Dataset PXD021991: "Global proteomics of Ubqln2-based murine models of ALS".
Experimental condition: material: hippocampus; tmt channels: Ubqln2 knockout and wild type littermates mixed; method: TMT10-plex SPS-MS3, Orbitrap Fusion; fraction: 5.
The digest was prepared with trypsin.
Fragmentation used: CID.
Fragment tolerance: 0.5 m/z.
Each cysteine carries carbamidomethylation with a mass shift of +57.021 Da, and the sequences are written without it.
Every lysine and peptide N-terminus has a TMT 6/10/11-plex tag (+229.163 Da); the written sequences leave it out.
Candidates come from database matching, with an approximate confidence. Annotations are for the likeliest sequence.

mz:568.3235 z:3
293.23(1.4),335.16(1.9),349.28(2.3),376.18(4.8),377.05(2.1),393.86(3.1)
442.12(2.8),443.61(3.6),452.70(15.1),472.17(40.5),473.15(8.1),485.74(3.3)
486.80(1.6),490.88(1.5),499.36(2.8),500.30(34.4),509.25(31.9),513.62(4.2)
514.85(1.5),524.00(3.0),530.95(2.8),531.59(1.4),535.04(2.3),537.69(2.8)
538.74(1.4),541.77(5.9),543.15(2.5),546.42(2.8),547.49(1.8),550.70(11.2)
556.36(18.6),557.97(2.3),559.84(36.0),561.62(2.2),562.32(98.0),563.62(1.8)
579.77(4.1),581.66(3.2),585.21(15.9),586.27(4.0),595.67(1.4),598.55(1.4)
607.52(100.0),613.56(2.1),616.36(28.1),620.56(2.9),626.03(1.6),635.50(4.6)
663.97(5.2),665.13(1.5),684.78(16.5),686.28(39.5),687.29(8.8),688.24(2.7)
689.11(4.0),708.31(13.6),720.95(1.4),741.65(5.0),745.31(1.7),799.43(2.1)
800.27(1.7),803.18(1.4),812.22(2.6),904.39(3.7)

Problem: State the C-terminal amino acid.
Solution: Arginine (R)

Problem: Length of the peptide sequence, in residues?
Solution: 14 residues long.

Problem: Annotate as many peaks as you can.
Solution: 472.17 [y4], 585.21 [y5 +I], 686.28 [y6 +T], 799.43 [y7 +L], 904.39 [b7], 452.70 [b7^2], 509.25 [b8^2 +L], 559.84 [b9^2 +T], 616.36 [b10^2 +I], 500.30 [b8-18^2], 550.70 [b9-18^2], 607.52 [b10-18^2], 562.32 [p-18^3], 473.15 [y4 isotope], 586.27 [y5 isotope], 687.29 [y6 isotope]

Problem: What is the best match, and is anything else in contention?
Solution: TSQAADTLTIPLSR
Reliability: near certain, 99%
Close rivals: none in contention

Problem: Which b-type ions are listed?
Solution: b7, b8, b9 and b10.